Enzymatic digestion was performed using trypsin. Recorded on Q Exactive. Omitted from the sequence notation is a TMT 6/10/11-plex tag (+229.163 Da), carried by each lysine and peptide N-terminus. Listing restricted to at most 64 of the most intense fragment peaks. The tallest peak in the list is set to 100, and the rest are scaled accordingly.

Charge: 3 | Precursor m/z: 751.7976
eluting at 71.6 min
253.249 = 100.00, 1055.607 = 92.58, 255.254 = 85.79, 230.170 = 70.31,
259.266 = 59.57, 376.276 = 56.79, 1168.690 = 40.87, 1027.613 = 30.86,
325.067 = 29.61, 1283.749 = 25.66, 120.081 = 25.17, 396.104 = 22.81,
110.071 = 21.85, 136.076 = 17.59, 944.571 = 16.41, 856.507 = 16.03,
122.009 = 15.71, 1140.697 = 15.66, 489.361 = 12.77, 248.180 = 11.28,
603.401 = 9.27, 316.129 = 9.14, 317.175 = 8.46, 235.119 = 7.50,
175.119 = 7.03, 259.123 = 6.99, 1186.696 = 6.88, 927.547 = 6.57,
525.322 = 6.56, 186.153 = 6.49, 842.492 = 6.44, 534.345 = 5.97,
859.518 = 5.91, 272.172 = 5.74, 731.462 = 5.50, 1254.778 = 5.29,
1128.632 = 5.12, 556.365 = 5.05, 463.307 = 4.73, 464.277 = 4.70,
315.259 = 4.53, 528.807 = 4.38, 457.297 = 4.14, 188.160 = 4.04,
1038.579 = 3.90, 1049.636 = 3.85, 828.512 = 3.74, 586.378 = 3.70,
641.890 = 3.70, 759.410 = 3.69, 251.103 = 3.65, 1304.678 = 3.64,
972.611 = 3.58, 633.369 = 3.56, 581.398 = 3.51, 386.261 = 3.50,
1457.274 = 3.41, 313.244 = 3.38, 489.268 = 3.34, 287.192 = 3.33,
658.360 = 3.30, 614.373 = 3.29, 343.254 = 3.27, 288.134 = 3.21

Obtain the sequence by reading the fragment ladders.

The precursor ion at m/z 751.7976 carries charge 3+, so its neutral mass is 2252.371 Da.

y ions, from the C-terminus, starting at water plus a proton (19.018):
y1 376.276: +357.258 = K(+229.16)
y2 489.361: +113.085 = L/I
y3 603.401: +114.040 = N
y4 731.462: +128.061 = Q
y5 859.518: +128.056 = Q
y6 972.611: +113.093 = L/I
The whole peptide (MH+) lies 1280.77 above the last y ion, matching a stretch of undetermined residues

b-ion series, N-terminus onward, starting at 1.007 (a proton):
b? 856.507: +855.500 = a stretch of undetermined residues
b? 927.547: +71.040 = A
b? 1055.607: +128.060 = Q
b? 1168.690: +113.083 = L/I

From b 1168.690, y 972.611 and the neutral mass: 113.08 = L/I

Together the steps give <gap 855.500>AQLLLQQNLK, with each open stretch written as its mass. L stands for leucine or isoleucine, which have the same mass.

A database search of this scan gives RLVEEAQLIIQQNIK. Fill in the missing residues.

(+229.16)-RLVEE accounts for the 855.500 gap (calc. 855.502).
The whole peptide comes to 2252.362 Da, against 2252.371 measured.

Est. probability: 0.99
Explained peaks:
230.17  intact tag
376.28  y1
464.28  b6^2
489.36  y2
581.40  b3-17
586.38  y3-17
603.40  y3
731.46  y4
828.51  a5
842.49  y5-17
856.51  b5
859.52  y5
927.55  b6
972.61  y6
1027.61  a7
1038.58  b7-17
1055.61  b7
1140.70  a8
1168.69  b8